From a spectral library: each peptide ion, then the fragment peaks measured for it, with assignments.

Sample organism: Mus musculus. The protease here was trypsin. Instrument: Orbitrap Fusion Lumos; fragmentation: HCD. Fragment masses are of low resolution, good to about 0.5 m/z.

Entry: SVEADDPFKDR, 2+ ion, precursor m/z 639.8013
• mz 120.05 abund 88 F immonium
• mz 129.13 abund 225
• mz 131.05 abund 94
• mz 147.10 abund 201
• mz 159.06 abund 999 a2
• mz 171.16 abund 239
• mz 173.17 abund 107
• mz 175.16 abund 278 y1
• mz 183.13 abund 127
• mz 185.10 abund 101
• mz 186.09 abund 90
• mz 187.10 abund 606 b2
• mz 199.16 abund 168
• mz 201.14 abund 122
• mz 230.12 abund 101
• mz 316.11 abund 297 b3
• mz 317.10 abund 116
• mz 331.86 abund 220 y5++
• mz 347.18 abund 84
• mz 371.36 abund 194
• mz 379.14 abund 87
• mz 379.81 abund 104
• mz 389.52 abund 128
• mz 431.09 abund 116
• mz 441.21 abund 93
• mz 445.14 abund 101
• mz 446.28 abund 136
• mz 465.04 abund 80
• mz 482.32 abund 285 y8++
• mz 509.26 abund 105
• mz 527.23 abund 78
• mz 537.90 abund 337 y9-H2O++
• mz 540.23 abund 157
• mz 546.10 abund 77
• mz 546.89 abund 805 y9++
• mz 551.60 abund 94
• mz 568.23 abund 106
• mz 575.20 abund 100
• mz 576.24 abund 83
• mz 596.29 abund 146 y10++
• mz 608.10 abund 96
• mz 612.39 abund 112
• mz 617.37 abund 81
• mz 621.29 abund 131
• mz 622.24 abund 256
• mz 630.87 abund 192 precursor-H2O++
• mz 634.11 abund 79
• mz 645.26 abund 79 y5-NH3
• mz 649.59 abund 80
• mz 662.28 abund 976 y5
• mz 663.27 abund 248 y5 M+1
• mz 741.44 abund 322
• mz 742.36 abund 118
• mz 777.38 abund 299 y6
• mz 778.32 abund 189 y6 M+1
• mz 796.01 abund 164
• mz 844.67 abund 177
• mz 845.37 abund 90
• mz 879.61 abund 132
• mz 892.37 abund 372 y7
• mz 893.41 abund 162 y7 M+1
• mz 950.44 abund 87
• mz 963.39 abund 207 y8
• mz 964.37 abund 124 y8 M+1
Posterior probability: 0.99

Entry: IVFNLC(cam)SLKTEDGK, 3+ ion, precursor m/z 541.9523
• mz 120.12 abund 225 F immonium
• mz 129.15 abund 89 y1-H2O
• mz 130.13 abund 53
• mz 141.13 abund 250
• mz 147.10 abund 57 y1
• mz 159.10 abund 68
• mz 175.19 abund 53
• mz 185.19 abund 822 a2
• mz 186.16 abund 111
• mz 187.12 abund 116 y2-NH3
• mz 200.20 abund 53
• mz 204.12 abund 229 y2
• mz 213.16 abund 251 b2
• mz 217.10 abund 53
• mz 228.20 abund 48
• mz 245.11 abund 50
• mz 262.13 abund 228
• mz 272.16 abund 243
• mz 300.15 abund 227
• mz 319.22 abund 64 y3
• mz 357.14 abund 90
• mz 361.17 abund 51
• mz 373.22 abund 59
• mz 375.18 abund 70
• mz 429.30 abund 75
• mz 477.40 abund 84
• mz 485.94 abund 131
• mz 514.30 abund 48
• mz 519.46 abund 88 y9++
• mz 524.25 abund 56
• mz 533.46 abund 47
• mz 549.24 abund 100 y5
• mz 566.91 abund 71
• mz 575.79 abund 164 y10++
• mz 576.44 abund 90
• mz 598.34 abund 481
• mz 599.31 abund 133
• mz 615.51 abund 46
• mz 624.30 abund 95 y11-NH3++ or y11-H2O++
• mz 632.97 abund 326 y11++
• mz 633.92 abund 71
• mz 638.44 abund 48
• mz 652.31 abund 92
• mz 671.37 abund 60
• mz 677.33 abund 79 y6
• mz 697.77 abund 150
• mz 698.59 abund 49
• mz 706.30 abund 721 y12++
• mz 706.98 abund 905
• mz 707.98 abund 73
• mz 727.41 abund 67
• mz 734.32 abund 54
• mz 742.42 abund 66
• mz 756.05 abund 326 y13++
• mz 757.03 abund 110
• mz 763.29 abund 49
• mz 780.33 abund 63
• mz 784.35 abund 999
• mz 785.36 abund 351
• mz 790.35 abund 68 y7
• mz 877.41 abund 143 y8
• mz 878.42 abund 69 y8 M+1
• mz 970.46 abund 62
• mz 1037.44 abund 53 y9
Posterior probability: 0.99

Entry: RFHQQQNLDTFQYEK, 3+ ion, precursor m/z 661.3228
• mz 129.13 abund 796 a1 or y1-H2O
• mz 130.04 abund 256
• mz 136.06 abund 529 Y immonium
• mz 141.12 abund 378
• mz 147.12 abund 903 y1
• mz 185.19 abund 613
• mz 213.08 abund 298
• mz 226.10 abund 239
• mz 258.19 abund 247
• mz 276.11 abund 331 y2
• mz 285.17 abund 322 b4++
• mz 310.20 abund 646
• mz 335.32 abund 281
• mz 349.30 abund 641 b5++
• mz 357.66 abund 288 y5++
• mz 399.28 abund 298
• mz 404.58 abund 282
• mz 409.15 abund 221
• mz 413.26 abund 620 a3 or b6++
• mz 439.24 abund 340 y3
• mz 441.21 abund 523 b3
• mz 447.49 abund 263
• mz 461.52 abund 519
• mz 462.26 abund 226
• mz 470.29 abund 999 b7++
• mz 471.17 abund 377
• mz 526.48 abund 592
• mz 527.24 abund 369
• mz 537.49 abund 245
• mz 555.42 abund 441
• mz 567.41 abund 270
• mz 569.19 abund 552 b4
• mz 570.23 abund 277 b4 M+1
• mz 575.30 abund 222 b9-H2O++
• mz 584.27 abund 333 b9++
• mz 597.33 abund 389
• mz 617.25 abund 279
• mz 624.44 abund 268
• mz 625.05 abund 256
• mz 625.86 abund 373
• mz 629.27 abund 282
• mz 630.62 abund 306
• mz 638.98 abund 330
• mz 643.22 abund 655 y10++
• mz 644.32 abund 422
• mz 650.26 abund 407
• mz 652.28 abund 382
• mz 653.03 abund 494
• mz 655.67 abund 964
• mz 656.59 abund 276
• mz 657.65 abund 422
• mz 697.38 abund 260 b5
• mz 698.31 abund 224
• mz 751.30 abund 274
• mz 772.49 abund 257 b12++
• mz 815.21 abund 434 y6
• mz 816.20 abund 230 y6 M+1
• mz 825.45 abund 231 b6
• mz 847.29 abund 225
• mz 869.43 abund 637
• mz 870.42 abund 232
• mz 914.36 abund 451
• mz 930.34 abund 417 y7
• mz 931.29 abund 300 y7 M+1
Posterior probability: 0.99

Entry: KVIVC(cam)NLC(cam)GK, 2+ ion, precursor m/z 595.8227
• mz 129.12 abund 278 y1-H2O
• mz 130.11 abund 22
• mz 132.12 abund 112
• mz 147.09 abund 26 y1
• mz 175.10 abund 47
• mz 183.13 abund 52
• mz 185.12 abund 25
• mz 197.18 abund 42
• mz 204.11 abund 45 y2
• mz 209.10 abund 36
• mz 210.22 abund 22
• mz 226.08 abund 83
• mz 227.06 abund 34
• mz 228.16 abund 54 b2
• mz 243.11 abund 79
• mz 285.03 abund 23
• mz 287.03 abund 33
• mz 304.14 abund 73
• mz 323.14 abund 23 b3-H2O
• mz 341.19 abund 39 b3
• mz 355.05 abund 75
• mz 356.02 abund 71
• mz 357.00 abund 126
• mz 358.01 abund 56
• mz 364.16 abund 52 y3
• mz 377.03 abund 25
• mz 432.14 abund 32
• mz 433.14 abund 43
• mz 438.69 abund 36
• mz 440.26 abund 25 b4
• mz 441.30 abund 24
• mz 444.92 abund 28
• mz 474.86 abund 143
• mz 508.23 abund 42
• mz 524.30 abund 33
• mz 530.01 abund 26
• mz 532.27 abund 72
• mz 533.17 abund 22
• mz 537.97 abund 66
• mz 538.77 abund 23
• mz 546.95 abund 999
• mz 548.07 abund 24
• mz 577.14 abund 23
• mz 578.27 abund 81
• mz 579.05 abund 24
• mz 586.45 abund 28
• mz 587.41 abund 79
• mz 591.23 abund 36 y5
• mz 623.26 abund 44
• mz 661.28 abund 100
• mz 662.34 abund 32
• mz 722.30 abund 59
• mz 723.33 abund 23
• mz 751.29 abund 146 y6
• mz 752.26 abund 38 y6 M+1
• mz 789.35 abund 68
• mz 790.38 abund 27
• mz 850.33 abund 183 y7
• mz 851.35 abund 87 y7 M+1
• mz 922.00 abund 42
• mz 948.33 abund 291
• mz 949.33 abund 117
• mz 963.43 abund 197 y8
• mz 964.41 abund 96 y8 M+1
Posterior probability: 0.99

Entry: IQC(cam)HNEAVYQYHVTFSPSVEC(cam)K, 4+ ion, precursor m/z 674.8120
• mz 110.09 abund 181 H immonium
• mz 120.11 abund 155 F immonium
• mz 129.12 abund 203 y1-H2O
• mz 131.15 abund 170
• mz 136.11 abund 212 Y immonium
• mz 147.11 abund 270 y1
• mz 242.13 abund 213 b2
• mz 307.14 abund 425 y2
• mz 360.20 abund 536 y6++
• mz 360.82 abund 222
• mz 370.89 abund 146
• mz 391.83 abund 290 b6++
• mz 403.87 abund 139 y7++
• mz 413.26 abund 233
• mz 418.28 abund 185
• mz 427.44 abund 308 b7++
• mz 436.18 abund 189 y3
• mz 535.24 abund 221 y4
• mz 561.43 abund 159
• mz 622.24 abund 475 y5
• mz 623.22 abund 154 y5 M+1
• mz 645.58 abund 195
• mz 646.30 abund 219 y11++
• mz 647.35 abund 165
• mz 651.95 abund 180
• mz 653.94 abund 165
• mz 657.32 abund 210
• mz 666.37 abund 211
• mz 719.32 abund 662 y6
• mz 720.27 abund 221 y6 M+1
• mz 766.09 abund 160
• mz 772.67 abund 284 b12++
• mz 773.71 abund 141
• mz 782.49 abund 247
• mz 791.40 abund 146 y13++
• mz 792.33 abund 179
• mz 806.33 abund 216 y7
• mz 807.60 abund 335
• mz 813.51 abund 214
• mz 819.39 abund 678 y20+++
• mz 820.47 abund 139
• mz 822.00 abund 274 b13++
• mz 831.46 abund 238
• mz 832.46 abund 157
• mz 850.02 abund 265
• mz 850.99 abund 165
• mz 853.32 abund 347 b7
• mz 854.26 abund 149 b7 M+1
• mz 855.55 abund 219
• mz 856.37 abund 999
• mz 857.12 abund 259
• mz 861.55 abund 152
• mz 862.41 abund 186
• mz 863.67 abund 381
• mz 864.57 abund 200
• mz 872.18 abund 146
• mz 873.10 abund 977 y14++
• mz 874.04 abund 271
• mz 891.68 abund 136
• mz 906.85 abund 329
• mz 922.57 abund 331 y15++
• mz 923.65 abund 154
• mz 937.08 abund 143 b15-H2O++
• mz 953.38 abund 180 y8
Posterior probability: 0.99